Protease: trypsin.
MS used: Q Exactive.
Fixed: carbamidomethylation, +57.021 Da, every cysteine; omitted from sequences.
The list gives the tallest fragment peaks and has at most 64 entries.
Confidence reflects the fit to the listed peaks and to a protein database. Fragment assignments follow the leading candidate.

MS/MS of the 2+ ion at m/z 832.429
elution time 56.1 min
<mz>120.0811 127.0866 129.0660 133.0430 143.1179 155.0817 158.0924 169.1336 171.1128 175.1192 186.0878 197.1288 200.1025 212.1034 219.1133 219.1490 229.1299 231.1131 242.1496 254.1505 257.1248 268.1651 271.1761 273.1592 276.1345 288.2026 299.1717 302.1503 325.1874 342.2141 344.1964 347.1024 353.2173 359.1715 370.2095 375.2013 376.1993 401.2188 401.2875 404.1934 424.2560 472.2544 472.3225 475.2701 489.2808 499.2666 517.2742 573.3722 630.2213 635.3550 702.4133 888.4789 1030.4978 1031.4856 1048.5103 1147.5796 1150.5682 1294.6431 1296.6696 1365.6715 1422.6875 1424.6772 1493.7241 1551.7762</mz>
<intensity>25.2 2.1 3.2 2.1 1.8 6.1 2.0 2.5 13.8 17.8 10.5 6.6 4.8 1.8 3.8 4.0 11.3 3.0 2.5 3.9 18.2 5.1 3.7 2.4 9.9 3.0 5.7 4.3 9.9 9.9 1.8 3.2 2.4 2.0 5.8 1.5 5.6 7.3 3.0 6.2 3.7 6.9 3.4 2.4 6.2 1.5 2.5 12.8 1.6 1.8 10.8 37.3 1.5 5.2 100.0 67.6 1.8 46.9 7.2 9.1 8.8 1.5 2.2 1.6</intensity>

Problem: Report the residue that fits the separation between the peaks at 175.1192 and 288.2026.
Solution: A difference of 113.0834 is observed; it matches leucine or isoleucine (L/I), residue mass 113.0841.

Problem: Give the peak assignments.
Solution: 120.08 (F immonium), 129.07 (internal GA), 133.04 (C(cam) immonium), 143.12 (a2), 158.09 (y1-NH3), 171.11 (b2), 175.12 (y1), 186.09 (internal GAG), 200.10 (internal AGA), 219.11 (internal AF), 242.15 (b3), 257.12 (internal GAGA), 271.18 (y2-NH3), 276.13 (internal GAF), 288.20 (y2), 299.17 (b4), 342.21 (a5), 347.10 (internal CGE), 370.21 (b5), 375.20 (internal GAFV), 401.29 (y3), 472.32 (y4), 489.28 (a6), 499.27 (b6-H2O), 517.27 (b6), 573.37 (y5), 702.41 (y6), 888.48 (y8), 1030.50 (y9-H2O), 1031.49 (y9-NH3), 1048.51 (y9), 1147.58 (y10), 1294.64 (y11), 1365.67 (y12), 1422.69 (y13), 1493.72 (y14)

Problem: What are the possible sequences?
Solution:
1. LGAGAFVCGEETALLR (0.99)

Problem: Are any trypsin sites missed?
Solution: Count: 0.

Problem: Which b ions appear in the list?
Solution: b2, b3, b4, b5 and b6.

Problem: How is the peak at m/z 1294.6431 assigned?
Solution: The ion y11 accounts for m/z 1294.6431: the last 11 residues (FVCGEETALLR), charge 1+.